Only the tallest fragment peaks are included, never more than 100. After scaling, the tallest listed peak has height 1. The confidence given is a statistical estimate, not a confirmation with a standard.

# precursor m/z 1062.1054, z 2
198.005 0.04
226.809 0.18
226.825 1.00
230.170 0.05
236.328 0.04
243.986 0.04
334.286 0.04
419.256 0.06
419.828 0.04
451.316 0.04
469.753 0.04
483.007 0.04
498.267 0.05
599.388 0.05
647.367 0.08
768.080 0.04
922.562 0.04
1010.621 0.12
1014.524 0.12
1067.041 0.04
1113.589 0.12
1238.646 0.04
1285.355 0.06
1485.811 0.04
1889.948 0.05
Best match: (+304.21)-NLDYGFVPTLTFK(+304.21)
Posterior probability: 90%
Mods: a TMTpro tag on the N-terminus and a TMTpro tag on K13 | Chemical formula: C89[13C]14H157N17[15N]4O26 | Protein match: Zinc-regulated TonB-dependent outer membrane receptor (Bd3370, Q6MI10)
Labelled peaks: 419.256: b1, 451.316: y1, 647.367: b3, 1010.621: y6, 1014.524: b6, 1113.589: b7

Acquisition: Sampled organism(s): Bdellovibrio bacteriovorus HD100. Protein cleavage by trypsin. The instrument was Orbitrap Fusion Lumos.